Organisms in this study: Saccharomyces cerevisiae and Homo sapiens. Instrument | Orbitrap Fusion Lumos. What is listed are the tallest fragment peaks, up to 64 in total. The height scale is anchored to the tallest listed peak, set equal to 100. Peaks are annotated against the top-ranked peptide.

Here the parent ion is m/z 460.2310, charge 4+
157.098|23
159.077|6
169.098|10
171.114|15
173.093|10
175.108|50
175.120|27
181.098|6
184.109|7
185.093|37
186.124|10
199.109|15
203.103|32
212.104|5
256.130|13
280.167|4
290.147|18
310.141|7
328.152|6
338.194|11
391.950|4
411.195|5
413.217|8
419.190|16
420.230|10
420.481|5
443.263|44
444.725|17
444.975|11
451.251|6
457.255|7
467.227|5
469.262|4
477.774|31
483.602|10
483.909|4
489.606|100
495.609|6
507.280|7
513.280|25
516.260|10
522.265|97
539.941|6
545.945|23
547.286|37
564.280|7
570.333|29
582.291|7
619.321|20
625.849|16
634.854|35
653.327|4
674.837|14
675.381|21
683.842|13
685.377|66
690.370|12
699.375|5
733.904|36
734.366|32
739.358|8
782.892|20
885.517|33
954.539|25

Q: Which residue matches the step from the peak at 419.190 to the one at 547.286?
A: Taking the difference yields 128.096, in agreement with lysine (K), residue mass 128.095.

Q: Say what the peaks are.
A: 175.120 (y1) | 290.147 (y2) | 419.190 (y3) | 547.286 (y4) | 675.381 (y5) | 338.194 (y5(2+)) | 885.517 (y7) | 443.263 (y7(2+)) | 619.321 (y10(2+)) | 413.217 (y10(3+)) | 683.842 (y11(2+)) | 734.366 (y12(2+)) | 782.892 (y13(2+)) | 522.265 (y13(3+)) | 391.950 (y13(4+)) | 545.945 (y14(3+)) | 203.103 (b2) | 954.539 (y8-H3PO4) | 477.774 (y8-H3PO4(2+)) | 570.333 (y10-H3PO4(2+)) | 634.854 (y11-H3PO4(2+)) | 674.837 (y11-H2O(2+)) | 685.377 (y12-H3PO4(2+)) | 733.904 (y13-H3PO4(2+)) | 185.093 (b2-H2O) | 256.130 (b3-H2O) | 175.108 (a2) | 169.098 (internal AP) | 171.114 (internal PT-CO) | 173.093 (internal TA) | 181.098 (internal PT-H2O) | 186.124 (internal GK) | 199.109 (internal PT) | 310.141 (internal PTE-H2O) | 328.152 (internal PTE)

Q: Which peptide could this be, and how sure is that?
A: TTAPTEGKS[Phospho]PLKKEDR, firm, 99%